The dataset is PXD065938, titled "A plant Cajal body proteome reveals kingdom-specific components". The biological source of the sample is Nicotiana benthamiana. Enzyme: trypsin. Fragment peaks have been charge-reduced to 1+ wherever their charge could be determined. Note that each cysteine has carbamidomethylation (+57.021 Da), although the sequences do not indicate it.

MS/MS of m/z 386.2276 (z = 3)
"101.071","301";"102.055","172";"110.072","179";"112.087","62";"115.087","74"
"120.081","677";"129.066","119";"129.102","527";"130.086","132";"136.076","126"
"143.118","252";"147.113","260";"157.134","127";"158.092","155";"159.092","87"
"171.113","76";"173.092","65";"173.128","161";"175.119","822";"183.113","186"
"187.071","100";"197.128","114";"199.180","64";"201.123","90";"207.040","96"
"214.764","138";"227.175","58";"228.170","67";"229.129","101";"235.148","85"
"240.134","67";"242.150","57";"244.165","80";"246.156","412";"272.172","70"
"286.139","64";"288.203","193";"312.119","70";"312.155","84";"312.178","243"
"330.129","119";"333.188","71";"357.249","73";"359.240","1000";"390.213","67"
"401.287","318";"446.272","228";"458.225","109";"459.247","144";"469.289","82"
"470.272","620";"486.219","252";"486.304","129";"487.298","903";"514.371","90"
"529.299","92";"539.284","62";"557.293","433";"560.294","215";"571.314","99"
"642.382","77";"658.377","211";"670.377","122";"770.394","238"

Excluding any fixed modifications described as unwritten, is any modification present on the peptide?
No, there is none to report.

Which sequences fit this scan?
* VKEEALQLAR: 0.99

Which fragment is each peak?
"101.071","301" immonium Q;"102.055","172" immonium E;"110.072","179" unknown;"112.087","62" immonium R-NH3;"115.087","74" unknown
"120.081","677" unknown;"129.066","119" unknown;"129.102","527" unknown;"130.086","132" unknown;"136.076","126" unknown
"143.118","252" unknown;"147.113","260" unknown;"157.134","127" unknown;"158.092","155" y1-NH3+;"159.092","87" unknown
"171.113","76" unknown;"173.092","65" unknown;"173.128","161" unknown;"175.119","822" y1+;"183.113","186" unknown
"187.071","100" unknown;"197.128","114" unknown;"199.180","64" unknown;"201.123","90" unknown;"207.040","96" unknown
"214.764","138" unknown;"227.175","58" unknown;"228.170","67" b2+;"229.129","101" y2-NH3+;"235.148","85" unknown
"240.134","67" unknown;"242.150","57" unknown;"244.165","80" unknown;"246.156","412" y2+;"272.172","70" unknown
"286.139","64" unknown;"288.203","193" unknown;"312.119","70" internal-EEA-H2O;"312.155","84" unknown;"312.178","243" unknown
"330.129","119" internal-EEA;"333.188","71" unknown;"357.249","73" unknown;"359.240","1000" y3+;"390.213","67" unknown
"401.287","318" unknown;"446.272","228" unknown;"458.225","109" internal-KEEA;"459.247","144" unknown;"469.289","82" y4-H2O+
"470.272","620" y4-NH3+;"486.219","252" unknown;"486.304","129" unknown;"487.298","903" y4+;"514.371","90" unknown
"529.299","92" y9++;"539.284","62" b5-H2O+;"557.293","433" b5+;"560.294","215" unknown;"571.314","99" unknown
"642.382","77" a6+;"658.377","211" unknown;"670.377","122" b6+;"770.394","238" unknown

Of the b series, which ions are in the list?
b2, b5 and b6.

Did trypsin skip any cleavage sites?
The number of missed sites is 1: after K2.

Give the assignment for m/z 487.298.
The signal at m/z 487.298 is annotated y4+: the last 4 residues (QLAR), charge 1+.

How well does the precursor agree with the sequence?
Calculation gives m/z 386.2277, hence an error of -0.2 ppm.